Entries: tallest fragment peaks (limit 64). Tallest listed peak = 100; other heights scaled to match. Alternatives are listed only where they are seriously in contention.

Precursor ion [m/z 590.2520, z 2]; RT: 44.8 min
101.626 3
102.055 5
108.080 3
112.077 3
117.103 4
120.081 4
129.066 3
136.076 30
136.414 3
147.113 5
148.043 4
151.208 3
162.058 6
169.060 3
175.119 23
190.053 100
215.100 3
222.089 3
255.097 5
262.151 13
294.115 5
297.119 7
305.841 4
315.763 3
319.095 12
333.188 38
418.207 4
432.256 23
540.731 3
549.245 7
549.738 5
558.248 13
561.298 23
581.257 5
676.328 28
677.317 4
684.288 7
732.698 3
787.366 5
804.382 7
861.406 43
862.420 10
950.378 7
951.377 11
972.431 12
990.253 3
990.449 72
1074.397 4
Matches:
- (ac)-M(ox)EGQDEVSAR | 0.99
PTMs: acetylation on the N-terminus and oxidation on M1 | Explained intensity: 69% | Bond coverage: 8 of 9 | Residues the ladder does not order: S8-A9
Peaks accounted for:
y1	175.12
y3	333.19
y4	432.26
y5	561.30
y6	676.33
y7	804.38
y8	861.41
y9	990.45
b1	190.05
b2	319.10
y9-H2O	972.43
b2-CH4SO	255.10
a1	162.06
prec-CH4SO 2+	558.25
imm. E	102.06

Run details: The sample material stems from Homo sapiens. Experimental condition: material: colorectal tissue, microdissected cells (FFPE); clinical group: cancer. Cleavage enzyme: trypsin. Note that fragmentation was by HCD.